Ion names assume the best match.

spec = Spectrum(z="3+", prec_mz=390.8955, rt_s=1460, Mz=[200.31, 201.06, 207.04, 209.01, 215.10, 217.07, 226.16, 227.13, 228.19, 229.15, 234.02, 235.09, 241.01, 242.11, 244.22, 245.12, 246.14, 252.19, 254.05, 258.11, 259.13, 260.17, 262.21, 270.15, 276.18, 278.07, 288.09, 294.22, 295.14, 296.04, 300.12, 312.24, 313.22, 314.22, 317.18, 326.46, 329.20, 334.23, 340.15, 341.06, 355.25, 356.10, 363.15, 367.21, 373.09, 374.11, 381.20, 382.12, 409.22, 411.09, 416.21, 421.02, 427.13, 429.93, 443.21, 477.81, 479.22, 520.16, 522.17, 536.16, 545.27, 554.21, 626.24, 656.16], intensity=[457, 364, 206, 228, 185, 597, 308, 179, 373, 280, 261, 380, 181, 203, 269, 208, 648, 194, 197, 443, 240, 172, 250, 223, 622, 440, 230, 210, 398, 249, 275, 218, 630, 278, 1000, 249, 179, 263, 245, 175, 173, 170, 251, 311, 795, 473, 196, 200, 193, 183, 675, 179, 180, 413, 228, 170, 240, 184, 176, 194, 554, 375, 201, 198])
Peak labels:
ion	m/z
y2	246.14
y3	317.18
y4	416.21
y5	545.27
y7(2+)	381.20
y8(2+)	429.93
y10(3+)	367.21
b3	313.22
b6	626.24
y3-NH3	300.12
b3-H2O	295.14
Possible sequences:
1. AKIPSEEVAVK	99%
Theoretical neutral mass: 1169.6656 Da; Precursor mass error: -0.8 ppm; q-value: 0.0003; Protein match: Response regulator aspartate phosphatase J (rapJ, O34327); Species: Bacillus subtilis; Measured neutral mass: 1169.665 Da; Order taken from the database: K2-I3, S5-E6, V10-K11

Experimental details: Sample: Bacillus subtilis subsp. subtilis NCIB 3610 = ATCC 6051 = DSM 10. The sample: strain: NCIB 3610; material: pellicle biofilm cells; time: 28 h. Proteins were digested with trypsin. Fragmentation | HCD. MS2 resolution: low (0.5 m/z tolerance).